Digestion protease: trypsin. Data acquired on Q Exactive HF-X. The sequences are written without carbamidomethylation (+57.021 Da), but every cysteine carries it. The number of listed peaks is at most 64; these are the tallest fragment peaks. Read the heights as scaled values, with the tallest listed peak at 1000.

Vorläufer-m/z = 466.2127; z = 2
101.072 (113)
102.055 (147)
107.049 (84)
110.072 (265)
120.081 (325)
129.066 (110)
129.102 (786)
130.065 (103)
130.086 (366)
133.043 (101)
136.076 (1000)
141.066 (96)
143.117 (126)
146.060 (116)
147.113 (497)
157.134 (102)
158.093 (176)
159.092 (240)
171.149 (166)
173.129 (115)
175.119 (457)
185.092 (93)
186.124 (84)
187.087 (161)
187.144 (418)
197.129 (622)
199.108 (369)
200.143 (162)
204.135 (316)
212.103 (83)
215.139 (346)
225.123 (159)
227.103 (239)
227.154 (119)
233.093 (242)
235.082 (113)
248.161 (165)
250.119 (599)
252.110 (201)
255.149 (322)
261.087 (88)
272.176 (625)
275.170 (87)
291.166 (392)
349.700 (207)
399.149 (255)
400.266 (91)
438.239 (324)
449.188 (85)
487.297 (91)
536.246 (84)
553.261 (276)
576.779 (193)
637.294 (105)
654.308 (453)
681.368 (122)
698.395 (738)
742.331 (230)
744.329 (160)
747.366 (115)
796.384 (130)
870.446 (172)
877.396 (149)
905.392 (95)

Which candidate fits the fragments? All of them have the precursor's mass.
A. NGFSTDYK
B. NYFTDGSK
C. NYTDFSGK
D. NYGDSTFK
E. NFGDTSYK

The answer is C. Matched b and y ions: 1 for A, 3 for B, 6 for C, 2 for D and 1 for E.

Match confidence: 0.99
Annotated peaks:
* 120.081 = immonium F
* 129.102 = y1-H2O
* 130.086 = y1-NH3
* 136.076 = immonium Y
* 147.113 = y1
* 186.124 = y2-H2O
* 204.135 = y2
* 250.119 = a2
* 261.087 = b2-NH3
* 291.166 = y3
* 438.239 = y4
* 553.261 = y5
* 654.308 = y6